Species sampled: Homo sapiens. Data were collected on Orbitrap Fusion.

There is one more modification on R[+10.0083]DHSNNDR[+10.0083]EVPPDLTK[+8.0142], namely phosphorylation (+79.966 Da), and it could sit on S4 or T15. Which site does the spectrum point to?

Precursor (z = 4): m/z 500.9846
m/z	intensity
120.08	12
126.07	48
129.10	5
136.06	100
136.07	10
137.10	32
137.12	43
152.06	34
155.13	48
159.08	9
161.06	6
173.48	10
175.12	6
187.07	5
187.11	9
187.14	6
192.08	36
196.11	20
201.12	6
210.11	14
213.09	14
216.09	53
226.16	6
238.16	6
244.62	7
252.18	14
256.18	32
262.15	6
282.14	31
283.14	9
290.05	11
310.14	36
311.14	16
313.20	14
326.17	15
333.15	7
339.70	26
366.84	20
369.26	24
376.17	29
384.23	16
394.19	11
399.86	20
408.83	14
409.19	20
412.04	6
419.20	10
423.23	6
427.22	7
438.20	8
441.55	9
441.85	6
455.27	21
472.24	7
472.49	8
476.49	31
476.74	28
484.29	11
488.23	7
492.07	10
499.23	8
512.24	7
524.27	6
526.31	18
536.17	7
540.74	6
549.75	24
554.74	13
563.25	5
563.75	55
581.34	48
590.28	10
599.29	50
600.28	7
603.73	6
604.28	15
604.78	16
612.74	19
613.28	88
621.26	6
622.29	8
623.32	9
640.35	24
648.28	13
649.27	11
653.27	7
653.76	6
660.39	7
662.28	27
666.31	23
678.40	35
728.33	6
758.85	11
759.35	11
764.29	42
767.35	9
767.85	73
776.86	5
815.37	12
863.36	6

The modification must be on S4, not on T15, to fit y2 at 256.18, y5 at 581.34 and y6 at 678.40. The answer is S4, corresponding to R[+10.0083]DHS[+79.9663]NNDR[+10.0083]EVPPDLTK[+8.0142].

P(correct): 99%
Annotation: 120.08 [y2-NH3++], 137.12 [y1-H2O], 155.13 [y1], 210.11 [b3++], 238.16 [y2-H2O], 244.62 [b4-H3PO4++], 256.18 [y2], 282.14 [b2], 283.14 [b2 isotope], 310.14 [int(PPD)], 326.17 [int(EVP)], 339.70 [y6++], 369.26 [y3], 408.83 [b9+++], 419.20 [b3], 423.23 [int(EVPP)], 427.22 [int(PDLT)], 441.85 [b10+++], 476.49 [prec-H3PO4++++], 476.74 [prec-H3PO4++++ isotope], 484.29 [y4], 488.23 [b4-H3PO4], 499.23 [b8-H3PO4++], 524.27 [int(PPDLT)], 563.75 [b9-H3PO4++], 581.34 [y5], 603.73 [b9-H2O++], 612.74 [b9++], 613.28 [b10-H3PO4++], 653.27 [b10-H2O++], 653.76 [b10-NH3++], 660.39 [y6-H2O], 662.28 [b10++], 678.40 [y6], 767.85 [b13-H3PO4++]